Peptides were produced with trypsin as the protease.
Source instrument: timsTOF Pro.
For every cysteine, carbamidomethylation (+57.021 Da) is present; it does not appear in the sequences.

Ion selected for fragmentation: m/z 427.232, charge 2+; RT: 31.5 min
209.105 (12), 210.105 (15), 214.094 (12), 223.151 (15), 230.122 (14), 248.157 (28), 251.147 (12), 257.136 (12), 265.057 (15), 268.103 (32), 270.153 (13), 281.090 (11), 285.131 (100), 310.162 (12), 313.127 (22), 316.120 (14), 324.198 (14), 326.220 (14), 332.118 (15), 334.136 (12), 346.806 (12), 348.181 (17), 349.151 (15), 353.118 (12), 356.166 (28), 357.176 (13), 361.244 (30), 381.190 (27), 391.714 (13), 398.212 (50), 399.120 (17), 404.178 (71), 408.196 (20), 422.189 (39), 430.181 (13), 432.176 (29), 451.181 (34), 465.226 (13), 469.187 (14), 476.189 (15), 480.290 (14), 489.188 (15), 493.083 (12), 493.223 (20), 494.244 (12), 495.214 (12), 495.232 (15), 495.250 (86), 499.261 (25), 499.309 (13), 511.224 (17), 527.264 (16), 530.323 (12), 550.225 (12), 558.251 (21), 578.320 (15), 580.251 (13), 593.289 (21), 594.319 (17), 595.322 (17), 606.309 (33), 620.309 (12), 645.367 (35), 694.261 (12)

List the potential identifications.
AHFHLTK
P(correct): 90%
Could also be: -

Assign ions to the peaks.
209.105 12 b(2)
210.105 15 unassigned
214.094 12 unassigned
223.151 15 unassigned
230.122 14 unassigned
248.157 28 y(2)
251.147 12 unassigned
257.136 12 unassigned
265.057 15 unassigned
268.103 32 unassigned
270.153 13 unassigned
281.090 11 unassigned
285.131 100 unassigned
310.162 12 unassigned
313.127 22 unassigned
316.120 14 unassigned
324.198 14 unassigned
326.220 14 unassigned
332.118 15 unassigned
334.136 12 unassigned
346.806 12 unassigned
348.181 17 unassigned
349.151 15 unassigned
353.118 12 unassigned
356.166 28 b(3)
357.176 13 unassigned
361.244 30 y(3)
381.190 27 unassigned
391.714 13 y(6)^2
398.212 50 unassigned
399.120 17 unassigned
404.178 71 unassigned
408.196 20 unassigned
422.189 39 unassigned
430.181 13 unassigned
432.176 29 unassigned
451.181 34 unassigned
465.226 13 unassigned
469.187 14 unassigned
476.189 15 unassigned
480.290 14 y(4)-H2O
489.188 15 unassigned
493.083 12 unassigned
493.223 20 b(4)
494.244 12 unassigned
495.214 12 unassigned
495.232 15 unassigned
495.250 86 unassigned
499.261 25 unassigned
499.309 13 unassigned
511.224 17 unassigned
527.264 16 unassigned
530.323 12 unassigned
550.225 12 unassigned
558.251 21 unassigned
578.320 15 unassigned
580.251 13 unassigned
593.289 21 unassigned
594.319 17 unassigned
595.322 17 unassigned
606.309 33 b(5)
620.309 12 unassigned
645.367 35 y(5)
694.261 12 unassigned

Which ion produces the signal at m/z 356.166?
That peak, m/z 356.166, is b(3): the first 3 residues (AHF), charge 1+.

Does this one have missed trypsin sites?
No, none.

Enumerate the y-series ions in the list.
y2, y3, y5 and y6.

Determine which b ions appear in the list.
b2, b3, b4 and b5.